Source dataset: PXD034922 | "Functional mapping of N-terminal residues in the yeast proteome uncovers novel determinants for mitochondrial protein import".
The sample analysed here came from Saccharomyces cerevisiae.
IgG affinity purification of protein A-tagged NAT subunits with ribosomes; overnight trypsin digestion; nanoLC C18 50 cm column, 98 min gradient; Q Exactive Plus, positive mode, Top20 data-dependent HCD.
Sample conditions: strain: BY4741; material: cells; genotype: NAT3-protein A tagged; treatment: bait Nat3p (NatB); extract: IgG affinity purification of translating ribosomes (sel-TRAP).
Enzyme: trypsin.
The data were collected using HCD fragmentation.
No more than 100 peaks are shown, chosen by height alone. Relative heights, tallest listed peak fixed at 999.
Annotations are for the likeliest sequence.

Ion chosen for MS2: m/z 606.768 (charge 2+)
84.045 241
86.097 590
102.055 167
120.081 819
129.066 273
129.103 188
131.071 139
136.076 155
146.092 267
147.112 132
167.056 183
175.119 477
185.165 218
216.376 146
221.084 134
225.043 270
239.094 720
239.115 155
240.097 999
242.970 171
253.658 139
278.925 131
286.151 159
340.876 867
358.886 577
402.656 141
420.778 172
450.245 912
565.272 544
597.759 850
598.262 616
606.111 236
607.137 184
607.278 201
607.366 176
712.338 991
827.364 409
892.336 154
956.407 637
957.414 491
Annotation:
175.12  y1
450.25  y3
565.27  y4
712.34  y5
827.36  y6
956.41  y7
286.15  y2-NH3
239.12  b2-H2O
240.10  b2-NH3
597.76  prec-H2O++
84.05  Imm-E-H2O
102.06  Imm-E
120.08  Imm-F
598.26  prec-H2O++ isotope
957.41  y7 isotope
Proposed peptide: QQEDFDFQR
Estimated confidence: very strong
Other candidates: n/a
Modified residues: none | Elemental formula: C52H73N15O19 | Monoisotopic mass: 1211.5207 Da | Protein's organism: Saccharomyces cerevisiae | Precursor neutral mass: 1211.521 Da | Order taken from the database: F7-Q8